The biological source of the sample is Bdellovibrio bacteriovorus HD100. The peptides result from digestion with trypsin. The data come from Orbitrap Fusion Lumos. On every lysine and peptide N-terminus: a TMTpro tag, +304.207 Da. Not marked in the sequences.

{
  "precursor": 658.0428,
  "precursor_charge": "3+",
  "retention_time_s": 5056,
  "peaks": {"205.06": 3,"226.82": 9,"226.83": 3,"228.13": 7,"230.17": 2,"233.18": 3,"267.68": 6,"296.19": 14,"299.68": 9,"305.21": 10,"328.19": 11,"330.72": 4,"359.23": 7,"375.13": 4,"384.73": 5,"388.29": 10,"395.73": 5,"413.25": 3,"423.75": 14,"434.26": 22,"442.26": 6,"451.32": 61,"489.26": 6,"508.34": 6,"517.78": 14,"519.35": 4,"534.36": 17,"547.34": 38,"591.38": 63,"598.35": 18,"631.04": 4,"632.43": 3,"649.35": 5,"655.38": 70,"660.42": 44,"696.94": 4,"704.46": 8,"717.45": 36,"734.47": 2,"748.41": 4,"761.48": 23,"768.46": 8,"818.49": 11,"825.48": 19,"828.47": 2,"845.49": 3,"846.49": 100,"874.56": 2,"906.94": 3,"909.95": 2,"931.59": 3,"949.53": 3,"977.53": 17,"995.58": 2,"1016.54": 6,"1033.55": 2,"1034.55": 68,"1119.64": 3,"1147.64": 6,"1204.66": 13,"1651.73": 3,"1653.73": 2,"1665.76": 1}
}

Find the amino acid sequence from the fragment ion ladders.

The precursor ion at m/z 658.0428 carries charge 3+, so its neutral mass is 1971.107 Da.

We read the y series from the C-terminus, starting from water plus a proton (19.018):
y1 451.32: +432.30 = K(+304.21)
y2 598.35: +147.03 = M(+15.99)
y3 655.38: +57.03 = G
y4 768.46: +113.08 = L/I
y5 825.48: +57.02 = G
y7 995.58: +170.10 = a gap that fits A + V, or G + L/I (order open)
Interval from the last y ion to the full peptide (MH+): 976.53 = a gap that this step does not resolve

Stepping through the b ions from the N-terminus, beginning from a proton (1.007):
b1 434.26: +433.25 = E with the terminal +304.21
b2 547.34: +113.08 = L/I
b3 660.42: +113.08 = L/I
b4 717.45: +57.03 = G
b5 846.49: +129.04 = E
b6 977.53: +131.04 = M
b7 1034.55: +57.02 = G
b8 1147.64: +113.09 = L/I
b9 1204.66: +57.02 = G

The matched sequence, EILGEMGLGLGM[Oxidation]K, has a theoretical mass of 1971.103 Da. These steps cannot tell L from I.

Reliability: very high, 99%
Labelled peaks:
ion	m/z
y1	451.32
y2	598.35
y2²⁺	299.68
y3	655.38
y3²⁺	328.19
y4	768.46
y4²⁺	384.73
y5	825.48
y5²⁺	413.25
y7	995.58
b1	434.26
b2	547.34
b3	660.42
b4	717.45
b5	846.49
b6	977.53
b7	1034.55
b8	1147.64
b9	1204.66
y2-CH4SO	534.36
y2-CH4SO²⁺	267.68
y3-CH4SO	591.38
y3-CH4SO²⁺	296.19
y4-CH4SO	704.46
y5-CH4SO	761.48
y6-CH4SO	874.56
y7-CH4SO	931.59
b5-H2O	828.47
b7-H2O	1016.54
a2	519.35
a3	632.43
a5	818.49
a6	949.53
a8	1119.64
internal GM[Oxidation]	205.06
internal GLG	228.13
internal GEMG	375.13
tag ion	305.21